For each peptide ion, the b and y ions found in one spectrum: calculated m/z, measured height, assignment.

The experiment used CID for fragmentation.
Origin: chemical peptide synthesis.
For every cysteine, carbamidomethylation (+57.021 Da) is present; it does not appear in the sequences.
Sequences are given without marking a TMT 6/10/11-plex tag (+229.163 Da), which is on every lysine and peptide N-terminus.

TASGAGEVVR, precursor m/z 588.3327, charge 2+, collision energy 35
175.1190 17 y1
274.1874 3 y2
331.2179 23 b1
373.2558 42 y3
402.2550 35 b2
423.2274 2 y9²⁺
489.2870 11 b3
502.2984 33 y4
546.3085 15 b4
559.3198 16 y5
617.3456 22 b5
630.3569 11 y6
674.3671 15 b6
687.3784 17 y7
774.4105 35 y8
803.4097 100 b7
845.4476 52 y9
902.4781 63 b8
1001.5465 52 b9

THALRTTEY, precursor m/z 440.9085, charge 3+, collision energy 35
182.0812 17 y1
234.6420 12 b2²⁺
270.1606 7 b3²⁺
326.7026 2 b4²⁺
331.2179 2 b1
404.7532 7 b5²⁺
427.2243 6 y7²⁺
455.2770 1 b6²⁺
468.2768 12 b2
505.8009 8 b7²⁺
539.3139 3 b3
570.3221 100 b8²⁺
669.3203 4 y5
782.4043 6 y6
853.4414 4 y7

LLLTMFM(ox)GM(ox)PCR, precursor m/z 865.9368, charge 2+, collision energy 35
343.2543 80 b1
432.2024 40 y3
456.3383 80 b2
569.4224 100 b3
636.2592 40 y5
670.4701 60 b4
783.2946 60 y6
930.3630 40 y7
948.5790 40 b6
1061.4036 20 y8
1095.6144 40 b7
1162.4512 60 y9
1275.5353 60 y10
1299.6713 60 b9
1388.6194 60 y11
1556.7546 20 b11

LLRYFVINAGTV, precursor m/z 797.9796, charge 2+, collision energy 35
276.1554 2 y3
343.2543 10 b1
456.3383 8 b2
461.2354 12 y5
511.3234 17 b6²⁺
567.8655 28 b7²⁺
570.3140 6 y10²⁺
574.3195 1 y6
612.4395 7 b3
624.8870 95 b8²⁺
660.4055 65 b9²⁺
673.3879 1 y7
688.9162 89 b10²⁺
739.4401 100 b11²⁺
775.5027 24 b4
922.5712 12 b5
983.5197 1 y9
1021.6396 35 b6
1134.7236 32 b7
1139.6207 4 y10
1248.7666 16 b8
1252.7048 13 y11
1319.8037 6 b9
1376.8252 7 b10

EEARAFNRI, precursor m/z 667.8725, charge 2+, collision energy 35
288.2030 1 y2
359.2128 5 b1
424.2485 4 y7²⁺
467.2532 1 b6²⁺
488.2554 15 b2
488.7698 7 y8²⁺
524.2747 4 b7²⁺
549.3143 3 y4
559.2925 2 b3
602.3253 100 b8²⁺
620.3515 10 y5
715.3936 3 b4
786.4307 1 b5
847.4897 7 y7
976.5323 3 y8
1047.5421 3 b7

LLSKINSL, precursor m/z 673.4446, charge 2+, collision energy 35
333.1768 1 y3
343.2543 65 b1
402.2631 1 y5²⁺
445.7791 3 y6²⁺
446.2609 1 y4
450.8178 73 b4²⁺
456.3383 43 b2
502.3211 1 y7²⁺
507.3598 95 b5²⁺
543.3704 29 b3
564.3813 100 b6²⁺
607.8973 69 b7²⁺
803.5188 21 y5
890.5508 73 y6
900.6282 8 b4
1003.6349 80 y7
1013.7123 7 b5

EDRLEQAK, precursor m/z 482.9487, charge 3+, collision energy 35
288.1894 3 y3²⁺
315.6741 20 b3²⁺
359.2128 15 b1
372.2161 11 b4²⁺
376.2757 100 y1
409.2527 4 y5²⁺
436.7374 59 b5²⁺
447.3128 63 y2
474.2397 100 b2
487.3032 6 y6²⁺
500.7667 15 b6²⁺
536.2852 8 b7²⁺
544.8167 55 y7²⁺
575.3714 44 y3
630.3409 3 b3
704.4140 11 y4
817.4981 7 y5
872.4675 1 b5

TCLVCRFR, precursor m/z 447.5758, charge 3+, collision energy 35
175.1190 25 y1
239.6479 3 y3²⁺
319.6632 4 y4²⁺
322.1874 32 y2
331.2179 4 b1
369.1974 12 y5²⁺
425.7394 29 y6²⁺
478.2885 7 y3
491.2485 100 b2
505.7548 16 y7²⁺
510.2700 94 b6²⁺
583.8043 56 b7²⁺
604.3326 94 b3
638.3192 22 y4
703.4010 21 b4
737.3875 9 y5

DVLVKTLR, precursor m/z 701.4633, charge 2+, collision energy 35
288.2030 2 y2
345.1971 19 b1
389.2507 3 y3
444.2656 11 b2
479.8342 2 y6²⁺
507.3416 9 b5²⁺
529.3684 100 y7²⁺
557.3496 17 b3
557.8654 8 b6²⁺
614.4075 20 b7²⁺
656.4180 22 b4
746.5086 9 y4
845.5770 10 y5
958.6611 12 y6
1013.6760 5 b5
1057.7295 15 y7
1114.7236 3 b6
1227.8077 11 b7